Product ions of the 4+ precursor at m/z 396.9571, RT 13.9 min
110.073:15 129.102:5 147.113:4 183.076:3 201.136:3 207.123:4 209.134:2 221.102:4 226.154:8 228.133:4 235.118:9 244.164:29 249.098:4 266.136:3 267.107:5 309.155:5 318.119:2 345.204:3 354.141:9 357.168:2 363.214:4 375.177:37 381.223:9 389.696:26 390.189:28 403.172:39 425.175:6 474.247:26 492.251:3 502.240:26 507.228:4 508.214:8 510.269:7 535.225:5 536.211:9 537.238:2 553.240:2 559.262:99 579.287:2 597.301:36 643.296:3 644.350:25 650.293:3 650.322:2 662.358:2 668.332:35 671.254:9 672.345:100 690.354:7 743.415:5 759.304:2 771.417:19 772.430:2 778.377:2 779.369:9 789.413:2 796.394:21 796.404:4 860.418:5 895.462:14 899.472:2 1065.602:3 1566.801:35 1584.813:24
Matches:
1) EGPHVGLVQASEHPK	99%
Elemental formula: C69H109N21O22
Error: -4.0 ppm
Bonds covered: 8 of 14
Observed mass: 1583.799 Da
Residues whose order the peaks leave open: E1-L7
Ions assigned: 672.35 is b7-H2O, 559.26 is b6-H2O, 403.17 is b4-H2O, 597.30 is y5, 668.33 is y6, 244.16 is y2, 390.19 is y7-NH3++, 502.24 is b5-H2O, 389.70 is y7-H2O++, 1584.81 is prec, 796.39 is y7, 771.42 is b8-H2O, 110.07 is Imm-H, 895.46 is y8, 354.14 is int(SEH), 381.22 is y3, 235.12 is int(PH), 779.37 is y7-NH3, 226.15 is y2-H2O, 690.35 is b7, 510.27 is y4, 425.18 is int(ASEH), 267.11 is int(EH), 129.10 is y1-H2O, 363.21 is y3-H2O, 207.12 is int(PH-CO), 228.13 is int(VQ), 147.11 is y1, 249.10 is int(EH-H2O), 266.14 is y7+++, 492.25 is y4-H2O, 778.38 is y7-H2O, 899.47 is b9-H2O, 579.29 is y5-H2O, 662.36 is a7, 789.41 is b8, 772.43 is b8-H2O iso1, 650.32 is y6-H2O

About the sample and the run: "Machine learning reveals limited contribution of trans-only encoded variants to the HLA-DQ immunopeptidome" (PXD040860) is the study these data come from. Species sampled: Homo sapiens. No protease digestion was performed before the peptides were measured. Acquisition was done on TripleTOF 5600.